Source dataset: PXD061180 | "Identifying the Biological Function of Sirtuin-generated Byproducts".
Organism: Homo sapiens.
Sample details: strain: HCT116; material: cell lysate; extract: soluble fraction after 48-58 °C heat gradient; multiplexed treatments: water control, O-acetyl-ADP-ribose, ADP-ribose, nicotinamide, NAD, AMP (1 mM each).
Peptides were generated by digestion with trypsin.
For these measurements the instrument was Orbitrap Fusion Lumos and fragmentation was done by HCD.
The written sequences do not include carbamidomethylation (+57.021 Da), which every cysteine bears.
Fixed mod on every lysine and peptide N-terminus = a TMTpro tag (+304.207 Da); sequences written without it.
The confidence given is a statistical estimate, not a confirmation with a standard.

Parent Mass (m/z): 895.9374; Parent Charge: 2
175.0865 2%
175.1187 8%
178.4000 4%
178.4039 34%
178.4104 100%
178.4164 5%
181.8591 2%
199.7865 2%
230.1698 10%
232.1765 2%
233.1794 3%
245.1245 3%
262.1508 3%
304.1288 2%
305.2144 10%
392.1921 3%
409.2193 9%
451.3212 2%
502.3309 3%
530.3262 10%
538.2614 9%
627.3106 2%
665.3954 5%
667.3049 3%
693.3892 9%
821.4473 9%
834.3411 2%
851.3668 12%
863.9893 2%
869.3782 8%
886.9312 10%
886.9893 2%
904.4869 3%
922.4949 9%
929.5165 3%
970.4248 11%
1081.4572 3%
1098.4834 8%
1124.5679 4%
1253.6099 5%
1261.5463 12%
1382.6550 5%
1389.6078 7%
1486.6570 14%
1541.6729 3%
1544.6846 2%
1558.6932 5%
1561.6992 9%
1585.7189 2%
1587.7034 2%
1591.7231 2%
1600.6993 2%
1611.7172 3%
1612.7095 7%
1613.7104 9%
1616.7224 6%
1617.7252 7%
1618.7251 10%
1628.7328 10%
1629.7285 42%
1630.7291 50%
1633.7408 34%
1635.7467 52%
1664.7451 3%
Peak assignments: y1+ (175.1187); y2+ (262.1508); y3+ (409.2193); y4+ (538.2614); y5+ (667.3049); y6+ (869.3782); y7+ (970.4248); y8+ (1098.4834); y9+ (1261.5463); y10+ (1389.6078); b2+ (530.3262); b3+ (693.3892); b4+ (821.4473); b5+ (922.4949); b6+ (1124.5679); b7+ (1253.6099); b8+ (1382.6550); y2-NH3+ (245.1245); y3-NH3+ (392.1921); y6-H2O+ (851.3668); y8-NH3+ (1081.4572); b5-H2O+ (904.4869); a2+ (502.3309); a3+ (665.3954); parent-H2O++ (886.9312); cleaved tag (305.2144)
Best match: PQYQTW(ox)EEFSR
Reliability: fairly confident
Mods: oxidation on W6; Chemical formula: C75[13C]7H116N18[15N]2O25; Matched intensity: 28%; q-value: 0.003; Source protein: Signal recognition particle 9 kDa protein (SRP9, P49458); Protein positions: 2-12; Taxon: Homo sapiens; Precursor neutral mass: 1789.860 Da